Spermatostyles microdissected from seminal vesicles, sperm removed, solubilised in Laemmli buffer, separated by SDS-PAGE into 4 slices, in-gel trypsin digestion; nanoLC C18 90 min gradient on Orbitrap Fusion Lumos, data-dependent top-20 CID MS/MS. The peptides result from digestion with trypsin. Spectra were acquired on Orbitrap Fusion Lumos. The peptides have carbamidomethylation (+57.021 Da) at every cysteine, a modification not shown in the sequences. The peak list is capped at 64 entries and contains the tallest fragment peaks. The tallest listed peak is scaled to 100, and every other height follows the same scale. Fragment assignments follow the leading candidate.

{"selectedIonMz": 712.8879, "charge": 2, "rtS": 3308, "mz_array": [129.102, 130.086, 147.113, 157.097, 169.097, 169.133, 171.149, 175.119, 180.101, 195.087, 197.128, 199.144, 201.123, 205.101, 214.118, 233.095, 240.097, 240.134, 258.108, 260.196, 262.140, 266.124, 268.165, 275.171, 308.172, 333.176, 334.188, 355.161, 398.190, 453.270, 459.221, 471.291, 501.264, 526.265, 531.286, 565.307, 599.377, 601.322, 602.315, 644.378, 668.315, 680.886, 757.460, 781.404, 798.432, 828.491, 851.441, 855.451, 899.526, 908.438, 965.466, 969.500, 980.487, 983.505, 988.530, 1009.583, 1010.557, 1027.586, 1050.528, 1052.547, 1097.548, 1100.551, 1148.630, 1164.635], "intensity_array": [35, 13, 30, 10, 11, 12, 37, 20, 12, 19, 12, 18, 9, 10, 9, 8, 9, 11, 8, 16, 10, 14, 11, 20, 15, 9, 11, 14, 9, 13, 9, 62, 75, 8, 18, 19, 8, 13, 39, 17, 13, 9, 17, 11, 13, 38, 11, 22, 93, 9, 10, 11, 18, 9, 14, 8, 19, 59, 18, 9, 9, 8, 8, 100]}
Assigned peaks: y1+ 175.119; b2-CH4SO+ 197.128; internal-GEA-H2O 240.097; internal-GEA 258.108; b3-CH4SO+ 334.188; b3+ 398.190; y5+ 531.286; y6+ 644.378; b6+ 668.315; prec-CH4SO++ 680.886; y7+ 757.460; b7+ 781.404; y8+ 828.491; y9+ 899.526; y10-H2O+ 1009.583; y10-NH3+ 1010.557; y10+ 1027.586; y11+ 1164.635
Plausible peptides: {"LM(+15.99)HQAALLGEAVR": 0.99}
Modified residues: oxidation on M2 | Molecular formula: C61H105N19O18S | Monoisotopic mass: 1423.7606 Da | Precursor error: +0.5 ppm | Share of listed intensity explained: 38% | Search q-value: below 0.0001 | Order not fixed by the main ion series: L1-M2, G9-V12